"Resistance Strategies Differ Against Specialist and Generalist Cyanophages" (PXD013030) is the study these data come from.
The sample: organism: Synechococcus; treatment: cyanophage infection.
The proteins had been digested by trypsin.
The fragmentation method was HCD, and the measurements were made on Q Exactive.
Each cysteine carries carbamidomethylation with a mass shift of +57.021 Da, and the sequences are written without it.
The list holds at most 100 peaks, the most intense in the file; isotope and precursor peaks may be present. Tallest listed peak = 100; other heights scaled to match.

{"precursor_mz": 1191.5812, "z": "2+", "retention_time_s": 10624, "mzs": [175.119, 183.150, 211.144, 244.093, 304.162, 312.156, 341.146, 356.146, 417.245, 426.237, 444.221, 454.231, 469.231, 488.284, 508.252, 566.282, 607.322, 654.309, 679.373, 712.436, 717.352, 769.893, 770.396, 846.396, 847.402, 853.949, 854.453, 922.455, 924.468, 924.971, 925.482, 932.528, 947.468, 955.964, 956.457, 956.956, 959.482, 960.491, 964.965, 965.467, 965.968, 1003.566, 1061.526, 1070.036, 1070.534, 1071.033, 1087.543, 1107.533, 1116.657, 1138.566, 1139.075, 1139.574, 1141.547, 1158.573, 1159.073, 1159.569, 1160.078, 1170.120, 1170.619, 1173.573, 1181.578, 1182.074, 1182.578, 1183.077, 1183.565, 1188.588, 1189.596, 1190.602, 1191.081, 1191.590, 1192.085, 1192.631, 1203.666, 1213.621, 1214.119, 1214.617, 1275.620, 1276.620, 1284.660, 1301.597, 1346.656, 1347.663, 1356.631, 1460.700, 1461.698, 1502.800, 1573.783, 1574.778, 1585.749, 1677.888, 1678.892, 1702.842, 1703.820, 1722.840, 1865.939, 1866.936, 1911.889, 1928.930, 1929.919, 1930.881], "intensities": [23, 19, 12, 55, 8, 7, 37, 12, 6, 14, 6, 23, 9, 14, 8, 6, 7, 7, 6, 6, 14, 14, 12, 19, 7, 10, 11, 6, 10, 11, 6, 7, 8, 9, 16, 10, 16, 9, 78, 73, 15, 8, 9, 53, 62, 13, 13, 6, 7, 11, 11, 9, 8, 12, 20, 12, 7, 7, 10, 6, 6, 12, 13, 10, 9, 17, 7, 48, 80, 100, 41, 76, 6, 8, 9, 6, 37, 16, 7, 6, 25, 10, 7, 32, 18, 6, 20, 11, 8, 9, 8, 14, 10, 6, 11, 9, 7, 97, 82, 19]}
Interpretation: DQPLPEELNASTQLENDALER - 99%
Mods: none; Precursor mass error: +5.5 ppm; Bonds covered: 17 of 20
Annotation:
| m/z | ion |
|---|---|
| 175.119 | y1+ |
| 183.150 | internal PL-CO |
| 211.144 | internal PL |
| 244.093 | b2+ |
| 304.162 | y2+ |
| 341.146 | b3+ |
| 356.146 | internal PEE |
| 417.245 | y3+ |
| 426.237 | a4+ |
| 454.231 | b4+ |
| 469.231 | internal LPEE |
| 488.284 | y4+ |
| 566.282 | internal PLPEE |
| 654.309 | internal PEELNA |
| 717.352 | y6+ |
| 846.396 | y7+ |
| 847.402 | y7+ 13C |
| 922.455 | b8+ |
| 955.964 | y17-H2O++ |
| 956.457 | y17-NH3++ |
| 956.956 | y17-NH3++ 13C |
| 959.482 | y8+ |
| 960.491 | y8+ 13C |
| 964.965 | y17++ |
| 965.467 | y17++ 13C |
| 965.968 | y17++ 13C2 |
| 1061.526 | y19-NH3++ |
| 1070.036 | y19++ |
| 1070.534 | y19++ 13C |
| 1071.033 | y19++ 13C2 |
| 1087.543 | y9+ |
| 1107.533 | b10+ |
| 1188.588 | y10+ |
| 1189.596 | y10+ 13C |
| 1275.620 | y11+ |
| 1276.620 | y11+ 13C |
| 1346.656 | y12+ |
| 1347.663 | y12+ 13C |
| 1460.700 | y13+ |
| 1461.698 | y13+ 13C |
| 1573.783 | y14+ |
| 1574.778 | y14+ 13C |
| 1702.842 | y15+ |
| 1911.889 | y17-NH3+ |
| 1928.930 | y17+ |
| 1929.919 | y17+ 13C |